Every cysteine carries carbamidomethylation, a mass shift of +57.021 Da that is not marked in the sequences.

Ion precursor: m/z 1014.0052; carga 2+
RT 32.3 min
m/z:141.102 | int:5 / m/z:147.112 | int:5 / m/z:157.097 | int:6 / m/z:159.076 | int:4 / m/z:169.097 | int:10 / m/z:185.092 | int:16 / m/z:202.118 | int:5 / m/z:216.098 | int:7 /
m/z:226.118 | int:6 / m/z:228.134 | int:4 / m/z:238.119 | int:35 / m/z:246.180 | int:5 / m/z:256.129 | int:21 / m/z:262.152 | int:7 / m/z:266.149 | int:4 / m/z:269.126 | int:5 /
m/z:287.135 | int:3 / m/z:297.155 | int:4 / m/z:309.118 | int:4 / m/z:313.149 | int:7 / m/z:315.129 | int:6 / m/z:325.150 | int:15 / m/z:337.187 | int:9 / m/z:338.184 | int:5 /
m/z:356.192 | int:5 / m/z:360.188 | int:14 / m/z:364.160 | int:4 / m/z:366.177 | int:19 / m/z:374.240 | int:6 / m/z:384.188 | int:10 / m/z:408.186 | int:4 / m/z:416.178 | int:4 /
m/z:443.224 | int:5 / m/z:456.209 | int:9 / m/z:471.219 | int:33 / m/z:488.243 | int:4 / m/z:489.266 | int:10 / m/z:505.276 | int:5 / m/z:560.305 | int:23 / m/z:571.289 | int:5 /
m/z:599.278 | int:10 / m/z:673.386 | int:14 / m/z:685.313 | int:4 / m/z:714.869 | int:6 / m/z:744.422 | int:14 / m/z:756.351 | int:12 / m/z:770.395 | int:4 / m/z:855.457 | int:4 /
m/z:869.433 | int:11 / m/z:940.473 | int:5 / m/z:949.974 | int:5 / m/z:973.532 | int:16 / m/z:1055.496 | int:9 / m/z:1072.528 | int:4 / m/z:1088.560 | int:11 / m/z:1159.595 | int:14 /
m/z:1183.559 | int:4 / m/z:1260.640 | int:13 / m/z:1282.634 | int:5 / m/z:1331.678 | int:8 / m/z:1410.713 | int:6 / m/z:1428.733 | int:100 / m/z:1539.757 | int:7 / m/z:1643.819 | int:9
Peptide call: GAPSASQPATADTQAIADQVK
Chance of being right: 99%
Formula: C84H139N25O33; Precursor error: -0.4 ppm; Cleavages seen: 18 of 20; From protein: Cystatin B (CSTB, A0A8C0PP51); Taxon: Canis lupus; Residues the ladder does not order: G1-A2, T13-Q14
Annotated peaks:
internal AP-CO 141.102
y1 147.112
internal PS-CO 157.097
internal SA 159.076
internal AP 169.097
internal PS 185.092
internal SQ 216.098
b3 226.118
internal QV 228.134
internal APS-H2O 238.119
y2 246.180
internal APS 256.129
internal ASQ-H2O 269.126
internal ASQ 287.135
internal QPA 297.155
b4 313.149
internal ADQ 315.129
a5 356.192
b5-H2O 366.177
y3 374.240
b5 384.188
internal ADTQ 416.178
a6 443.224
internal PATAD 456.209
b6 471.219
y4 489.266
y5 560.305
b7 599.278
y6 673.386
y14^2+ 714.869
y7 744.422
y8-NH3 855.457
y19^2+ 949.974
y9 973.532
y10 1088.560
y11 1159.595
y12 1260.640
y13 1331.678
y14-H2O 1410.713
y14 1428.733
y15-NH3 1539.757
y16 1643.819

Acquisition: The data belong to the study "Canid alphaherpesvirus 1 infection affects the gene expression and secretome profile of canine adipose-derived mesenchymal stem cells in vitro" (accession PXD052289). Organism of origin: Canis lupus familiaris. The study asks how infection with canid alphaherpesvirus 1 changes canine adipose-derived mesenchymal stem cells. Cells from six donor dogs were left uninfected or infected, and the proteins they secreted into serum-free medium over 48 hours were profiled by label-free LC-MS/MS. The sample: material: secretome (conditioned medium) of adipose-derived mesenchymal stem cells; medium: DMEM low glucose. Digestion enzyme: trypsin. Instrument used: Q Exactive Plus.